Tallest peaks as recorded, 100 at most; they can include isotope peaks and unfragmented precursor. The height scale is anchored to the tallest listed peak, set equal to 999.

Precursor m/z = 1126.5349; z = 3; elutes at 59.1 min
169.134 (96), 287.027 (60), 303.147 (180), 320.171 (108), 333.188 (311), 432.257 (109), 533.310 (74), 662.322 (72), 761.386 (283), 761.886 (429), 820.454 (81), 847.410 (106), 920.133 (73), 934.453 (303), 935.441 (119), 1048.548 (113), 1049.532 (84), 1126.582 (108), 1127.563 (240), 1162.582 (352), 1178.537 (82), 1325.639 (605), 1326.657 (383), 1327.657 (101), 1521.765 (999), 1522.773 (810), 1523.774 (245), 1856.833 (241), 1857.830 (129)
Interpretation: YRPSSAANSPFM[Oxidation]TTNSGAPVYNNNSSLTVGTR (90%)
Modified residues: oxidation on M12
Theoretical neutral mass: 3376.5742 Da
Precursor mass error: +2.6 ppm
Matched intensity: 82%
Bond coverage: 13 of 31
Protein: Catalase (A0A3Q7GBW7)
Residues: 365-396
Organism: Solanum lycopersicum
Termini: one end was not made by the enzyme
Order not fixed by the main ion series: Y1-R2, P3-A6, A7-N8, P10-F11, M12-A18, P19-V20, S25-L27, G30-R32
Annotation:
303.147: b2-NH3
320.171: b2
333.188: y3
432.257: y4
533.310: y5
662.322: b6
761.386: y14++
761.886: y14++ isotope
820.454: y8
847.410: b8
934.453: b9
1048.548: y10
1162.582: y11
1178.537: b11
1325.639: y12
1521.765: y14
1522.773: y14 isotope
1523.774: y14 2nd isotope
1856.833: b18
1857.830: b18 isotope

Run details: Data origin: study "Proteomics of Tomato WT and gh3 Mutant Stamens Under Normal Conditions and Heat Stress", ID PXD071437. Sample from Solanum lycopersicum. Proteomes of tomato Micro-Tom wild type and gh3 mutant stamens are compared. Stamens from 10 mm buds were sampled under normal conditions and after 5 days of heat stress. The design tests genotype and heat effects. Recorded for this sample: strain: Micro-Tom; material: stamens from 10 mm floral buds. The sample was digested using trypsin. Mass spectrometer used: Q Exactive.